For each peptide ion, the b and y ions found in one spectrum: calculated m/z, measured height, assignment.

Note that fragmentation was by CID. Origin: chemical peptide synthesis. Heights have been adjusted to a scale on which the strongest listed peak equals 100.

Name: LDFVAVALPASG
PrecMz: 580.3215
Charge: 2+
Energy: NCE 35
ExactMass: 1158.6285
mz: [229.118, 234.108, 331.161, 376.187, 444.245, 475.255, 515.282, 546.292, 614.351, 645.361, 685.388, 716.398, 784.456, 829.482, 926.535, 931.525, 997.572, 1046.552, 1084.604]
h: [1, 1, 18, 1, 28, 2, 88, 9, 8, 100, 4, 31, 2, 22, 1, 1, 2, 1, 1]
label: ["b2", "y3", "y4", "b3", "y5", "b4", "y6", "b5", "y7", "b6", "y8", "b7", "y9", "b8", "b9", "y10", "b10", "y11", "b11"]

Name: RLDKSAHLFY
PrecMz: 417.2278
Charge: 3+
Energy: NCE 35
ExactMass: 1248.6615
mz: [182.081, 193.113, 257.161, 270.192, 300.677, 325.668, 329.150, 336.195, 369.184, 385.219, 404.725, 433.232, 442.234, 461.267, 513.314, 534.801, 547.287, 579.293, 600.346, 650.330, 671.383, 737.362, 808.442, 865.457, 980.484, 1093.568]
h: [19, 1, 1, 1, 1, 1, 12, 1, 2, 6, 14, 2, 1, 43, 4, 100, 1, 1, 1, 1, 1, 1, 1, 1, 1, 1]
label: ["y1", "b3++", "b4++", "b2", "b5++", "y5++", "y2", "b6++", "y6++", "b3", "b7++", "y7++", "y3", "b8++", "b4", "b9++", "y9++", "y4", "b5", "y5", "b6", "y6", "b7", "y7", "y8", "y9"]

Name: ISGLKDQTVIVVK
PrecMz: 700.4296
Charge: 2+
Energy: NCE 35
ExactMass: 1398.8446
mz: [246.181, 258.145, 345.250, 371.229, 371.708, 422.232, 451.271, 458.334, 471.766, 499.324, 515.319, 528.308, 557.402, 571.861, 577.843, 600.372, 614.351, 627.377, 643.888, 658.450, 742.409, 786.508, 843.457, 901.535, 942.525, 1029.630, 1055.609, 1142.714, 1154.678, 1199.736, 1253.746, 1286.768]
h: [14, 9, 29, 13, 1, 1, 3, 38, 14, 8, 24, 33, 11, 20, 16, 62, 25, 9, 89, 19, 14, 18, 8, 100, 72, 57, 53, 4, 70, 10, 32, 3]
label: ["y2", "b3", "y3", "b4", "b7++", "b8++", "y8++", "y4", "b9++", "b5", "y9++", "b10++", "y5", "y10++", "b11++", "y11++", "b6", "b12++", "y12++", "y6", "b7", "y7", "b8", "y8", "b9", "y9", "b10", "y10", "b11", "y11", "b12", "y12"]

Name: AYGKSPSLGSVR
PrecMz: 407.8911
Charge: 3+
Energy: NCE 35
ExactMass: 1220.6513
mz: [175.119, 181.113, 209.624, 210.616, 235.108, 254.132, 266.166, 274.187, 292.129, 302.658, 346.174, 358.208, 361.219, 401.725, 402.716, 418.241, 420.224, 431.227, 465.772, 474.743, 494.283, 507.256, 524.277, 531.325, 575.814, 604.309, 618.357, 691.341, 715.410, 802.442, 804.425, 861.446]
h: [1, 1, 1, 1, 22, 1, 6, 2, 1, 1, 7, 1, 6, 8, 1, 34, 1, 2, 2, 1, 100, 1, 1, 5, 14, 1, 1, 7, 1, 1, 1, 1]
label: ["y1", "y3++", "y4++", "b4++", "b2", "b5++", "y5++", "y2", "b3", "b6++", "b7++", "y7++", "y3", "y8++", "b8++", "y4", "b4", "b9++", "y9++", "b10++", "y10++", "b5", "b11++", "y5", "y11++", "b6", "y6", "b7", "y7", "y8", "b8", "b9"]

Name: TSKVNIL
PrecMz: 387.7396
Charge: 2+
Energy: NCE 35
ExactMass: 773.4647
mz: [132.102, 189.087, 245.186, 265.650, 317.182, 322.192, 337.216, 359.229, 416.250, 458.297, 530.293, 586.392, 643.377, 673.424]
h: [28, 4, 9, 1, 6, 16, 3, 13, 3, 5, 20, 13, 100, 5]
label: ["y1", "b2", "y2", "b5++", "b3", "b6++", "y6++", "y3", "b4", "y4", "b5", "y5", "b6", "y6"]

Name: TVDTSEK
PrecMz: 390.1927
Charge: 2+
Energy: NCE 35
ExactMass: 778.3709
mz: [147.113, 201.123, 276.155, 290.135, 316.150, 339.669, 363.187, 417.198, 464.235, 504.230, 579.262, 633.273, 678.330]
h: [2, 28, 1, 1, 3, 1, 1, 1, 3, 3, 100, 2, 1]
label: ["y1", "b2", "y2", "y5++", "b3", "y6++", "y3", "b4", "y4", "b5", "y5", "b6", "y6"]